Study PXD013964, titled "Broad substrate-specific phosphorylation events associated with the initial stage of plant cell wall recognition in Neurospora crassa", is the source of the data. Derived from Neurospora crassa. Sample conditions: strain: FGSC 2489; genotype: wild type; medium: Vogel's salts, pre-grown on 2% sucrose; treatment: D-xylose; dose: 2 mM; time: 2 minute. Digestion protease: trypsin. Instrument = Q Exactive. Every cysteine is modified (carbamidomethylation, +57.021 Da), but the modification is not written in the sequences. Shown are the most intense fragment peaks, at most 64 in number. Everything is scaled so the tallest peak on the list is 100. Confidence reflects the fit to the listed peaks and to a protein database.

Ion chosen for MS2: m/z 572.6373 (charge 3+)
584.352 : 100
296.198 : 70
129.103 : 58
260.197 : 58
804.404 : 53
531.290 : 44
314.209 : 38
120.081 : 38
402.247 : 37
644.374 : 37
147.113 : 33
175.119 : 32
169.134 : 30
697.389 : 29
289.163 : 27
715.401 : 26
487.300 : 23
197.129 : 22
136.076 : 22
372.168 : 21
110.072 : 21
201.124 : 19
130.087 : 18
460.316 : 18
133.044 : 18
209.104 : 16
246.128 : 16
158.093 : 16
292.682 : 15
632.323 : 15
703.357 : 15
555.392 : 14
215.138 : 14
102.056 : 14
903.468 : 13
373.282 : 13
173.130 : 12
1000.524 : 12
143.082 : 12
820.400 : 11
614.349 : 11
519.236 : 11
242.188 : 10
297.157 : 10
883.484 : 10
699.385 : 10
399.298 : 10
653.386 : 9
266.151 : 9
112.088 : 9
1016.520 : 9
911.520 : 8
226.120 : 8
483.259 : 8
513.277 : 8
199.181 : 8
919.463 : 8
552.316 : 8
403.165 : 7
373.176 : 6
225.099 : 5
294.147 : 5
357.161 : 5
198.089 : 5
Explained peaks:
- 175.119: y1 +R
- 487.300: y5
- 584.352: y6 +P
- 292.682: y6(2+)
- 699.385: y7 +D
- 209.104: b2 +AH
- 372.168: b3 +Y
- 519.236: b4 +F
- 632.323: b5 +L
- 703.357: b6 +A
- 158.093: y1-NH3
- 226.120: PGA internal
- 297.157: PGAA internal
- 110.072: immonium H
- 112.088: immonium R-NH3
- 120.081: immonium F
- 136.076: immonium Y
Rank 1: AHYFLAASGVDPGAAIR
Reliability: 90%
PTMs: none | Calculated monoisotopic mass: 1714.8791 Da | Matched intensity: 29% | From protein: Nuclear pore protein (NCU01702, Q7RVQ2) | Location: 273-289 | Precursor neutral mass: 1714.890 Da | Order not fixed by the main ion series: A1-H2, A7-V10, G13-I16